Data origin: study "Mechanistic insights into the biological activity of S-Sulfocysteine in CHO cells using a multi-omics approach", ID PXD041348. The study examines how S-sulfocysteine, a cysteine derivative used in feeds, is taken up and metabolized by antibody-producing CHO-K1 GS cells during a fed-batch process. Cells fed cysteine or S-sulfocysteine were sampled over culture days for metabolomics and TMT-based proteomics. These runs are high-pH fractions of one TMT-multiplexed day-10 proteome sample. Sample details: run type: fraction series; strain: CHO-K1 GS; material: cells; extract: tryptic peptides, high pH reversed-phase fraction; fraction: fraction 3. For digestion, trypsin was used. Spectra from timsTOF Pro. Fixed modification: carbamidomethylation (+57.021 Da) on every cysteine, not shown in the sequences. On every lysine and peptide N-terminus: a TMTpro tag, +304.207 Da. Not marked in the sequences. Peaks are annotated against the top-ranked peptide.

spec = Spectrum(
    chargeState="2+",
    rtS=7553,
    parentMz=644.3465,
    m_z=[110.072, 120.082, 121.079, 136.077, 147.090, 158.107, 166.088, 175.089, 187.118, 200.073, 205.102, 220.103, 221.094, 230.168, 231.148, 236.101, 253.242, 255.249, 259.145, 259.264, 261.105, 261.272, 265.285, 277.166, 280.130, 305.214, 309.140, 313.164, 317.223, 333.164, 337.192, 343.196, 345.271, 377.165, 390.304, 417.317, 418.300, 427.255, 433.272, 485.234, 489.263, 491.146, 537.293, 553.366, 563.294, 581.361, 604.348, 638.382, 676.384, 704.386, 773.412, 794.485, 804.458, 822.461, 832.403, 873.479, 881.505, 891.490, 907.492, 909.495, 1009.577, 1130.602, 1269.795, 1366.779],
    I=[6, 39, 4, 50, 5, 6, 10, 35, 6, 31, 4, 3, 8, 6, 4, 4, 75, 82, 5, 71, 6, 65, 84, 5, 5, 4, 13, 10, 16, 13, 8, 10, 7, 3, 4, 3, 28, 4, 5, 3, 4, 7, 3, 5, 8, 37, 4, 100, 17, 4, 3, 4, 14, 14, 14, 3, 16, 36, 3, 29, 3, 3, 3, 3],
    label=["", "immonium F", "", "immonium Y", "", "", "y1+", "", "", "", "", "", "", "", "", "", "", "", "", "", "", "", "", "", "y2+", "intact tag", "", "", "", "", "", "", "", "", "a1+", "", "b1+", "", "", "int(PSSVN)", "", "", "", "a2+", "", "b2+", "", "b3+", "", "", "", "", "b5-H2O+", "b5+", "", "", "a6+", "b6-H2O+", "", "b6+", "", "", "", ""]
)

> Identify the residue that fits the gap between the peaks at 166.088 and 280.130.
The spacing of 114.042 matches asparagine (N), whose residue mass is 114.043.

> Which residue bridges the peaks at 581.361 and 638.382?
The step is 57.021; glycine (G) has residue mass 57.021 and matches it.

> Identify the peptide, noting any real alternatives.
* LYGPSSVNF (0.99)